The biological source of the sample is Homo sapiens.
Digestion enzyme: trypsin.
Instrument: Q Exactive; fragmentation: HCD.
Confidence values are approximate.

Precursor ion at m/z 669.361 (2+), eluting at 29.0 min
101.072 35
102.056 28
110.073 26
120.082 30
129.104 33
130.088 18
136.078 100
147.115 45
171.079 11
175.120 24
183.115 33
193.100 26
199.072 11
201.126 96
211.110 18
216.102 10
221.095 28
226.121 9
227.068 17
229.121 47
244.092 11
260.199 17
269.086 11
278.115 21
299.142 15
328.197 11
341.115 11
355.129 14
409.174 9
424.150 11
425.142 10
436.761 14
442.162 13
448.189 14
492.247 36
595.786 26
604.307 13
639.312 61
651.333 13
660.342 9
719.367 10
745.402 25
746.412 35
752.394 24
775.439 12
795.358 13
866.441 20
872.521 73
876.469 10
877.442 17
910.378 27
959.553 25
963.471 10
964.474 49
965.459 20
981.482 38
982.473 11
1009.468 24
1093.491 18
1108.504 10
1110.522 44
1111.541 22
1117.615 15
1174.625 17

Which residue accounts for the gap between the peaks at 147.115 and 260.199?
The spacing of 113.084 matches leucine or isoleucine (L/I), whose residue mass is 113.084.

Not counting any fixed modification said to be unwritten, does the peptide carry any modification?
No.

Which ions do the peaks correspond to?
y1: 147.115
y2: 260.199
y8: 872.521
y8^2: 436.761
y9: 959.553
y11: 1117.615
y12: 1174.625
b2: 221.095
b3: 278.115
y1-H2O: 129.104
y1-NH3: 130.088
b5-H2O: 448.189
a2: 193.100
precursor-H2O^2: 660.342
int. GGT: 216.102
imm. E: 102.056
imm. Y: 136.078

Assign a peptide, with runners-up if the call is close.
YGGTSPTAETILK (prob. 99%)

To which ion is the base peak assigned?
The peak at m/z 136.078 is imm. Y: the immonium ion of tyrosine.

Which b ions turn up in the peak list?
b2 and b3.

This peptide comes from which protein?
Double-stranded RNA-binding protein Staufen homolog 1 (STAU1, O95793), residues 461 to 473.